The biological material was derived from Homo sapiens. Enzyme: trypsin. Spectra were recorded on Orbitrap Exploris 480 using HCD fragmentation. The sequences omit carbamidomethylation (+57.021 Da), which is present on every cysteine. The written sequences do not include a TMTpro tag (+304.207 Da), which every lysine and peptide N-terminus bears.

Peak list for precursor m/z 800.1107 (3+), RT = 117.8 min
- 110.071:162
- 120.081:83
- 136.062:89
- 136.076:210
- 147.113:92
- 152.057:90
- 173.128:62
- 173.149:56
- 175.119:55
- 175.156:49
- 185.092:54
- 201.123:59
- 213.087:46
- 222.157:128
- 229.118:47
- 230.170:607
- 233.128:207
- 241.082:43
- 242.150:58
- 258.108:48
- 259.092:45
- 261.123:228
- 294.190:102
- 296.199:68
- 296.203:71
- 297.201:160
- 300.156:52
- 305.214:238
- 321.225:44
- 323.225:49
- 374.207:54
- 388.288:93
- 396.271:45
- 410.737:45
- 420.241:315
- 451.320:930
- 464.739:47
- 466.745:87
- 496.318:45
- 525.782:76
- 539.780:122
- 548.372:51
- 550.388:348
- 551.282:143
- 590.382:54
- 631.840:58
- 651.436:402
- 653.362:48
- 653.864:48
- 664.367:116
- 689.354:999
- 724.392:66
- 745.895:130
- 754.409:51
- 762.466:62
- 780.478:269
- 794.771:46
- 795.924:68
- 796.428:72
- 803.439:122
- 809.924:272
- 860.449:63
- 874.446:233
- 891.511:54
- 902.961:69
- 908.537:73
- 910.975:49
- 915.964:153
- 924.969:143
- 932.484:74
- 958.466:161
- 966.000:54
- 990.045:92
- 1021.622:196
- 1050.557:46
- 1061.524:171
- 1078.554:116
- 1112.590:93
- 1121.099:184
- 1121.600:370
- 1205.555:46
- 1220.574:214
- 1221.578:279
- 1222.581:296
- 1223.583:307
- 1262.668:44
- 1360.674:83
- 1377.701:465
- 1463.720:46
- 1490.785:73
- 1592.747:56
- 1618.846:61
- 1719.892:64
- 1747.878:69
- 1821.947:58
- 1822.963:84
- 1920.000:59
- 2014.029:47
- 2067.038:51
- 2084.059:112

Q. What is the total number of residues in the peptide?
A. A total of 15 residues.

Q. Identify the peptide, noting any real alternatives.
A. {"DMLREELADLQETVK": 0.99}

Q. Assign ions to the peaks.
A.
| m/z | ion |
|---|---|
| 173.128 | int(TV-CO) |
| 201.123 | int(TV) |
| 229.118 | int(DL) |
| 241.082 | int(EE-H2O) |
| 242.150 | int(LQ) |
| 258.108 | int(QE) |
| 259.092 | int(EE) |
| 300.156 | int(LAD) |
| 305.214 | tag ion |
| 410.737 | b4++ |
| 420.241 | b1 |
| 451.320 | y1 |
| 466.745 | b5-NH3++ |
| 539.780 | b6++ |
| 550.388 | y2 |
| 551.282 | b2 |
| 631.840 | b8++ |
| 651.436 | y3 |
| 664.367 | b3 |
| 689.354 | b9++ |
| 745.895 | b10++ |
| 762.466 | y4-H2O |
| 780.478 | y4 |
| 803.439 | b4-NH3 |
| 809.924 | b11++ |
| 874.446 | b12++ |
| 891.511 | y5-NH3 |
| 908.537 | y5 |
| 915.964 | b13-H2O++ |
| 924.969 | b13++ |
| 932.484 | b5-NH3 |
| 966.000 | b14-NH3++ |
| 990.045 | y14++ |
| 1021.622 | y6 |
| 1050.557 | a6 |
| 1061.524 | b6-NH3 |
| 1078.554 | b6 |
| 1262.668 | b8 |
| 1360.674 | b9-NH3 |
| 1377.701 | b9 |
| 1490.785 | b10 |
| 1618.846 | b11 |
| 1719.892 | a12 |
| 1747.878 | b12 |

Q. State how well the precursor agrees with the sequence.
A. Calculated m/z 800.1096 implies an error of +1.3 ppm.

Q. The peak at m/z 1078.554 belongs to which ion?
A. Peak at m/z 1078.554, assigned b6: the first 6 residues (DMLREE), charge 1+.

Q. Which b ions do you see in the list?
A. b1, b2, b3, b4, b6, b8, b9, b10, b11, b12 and b13.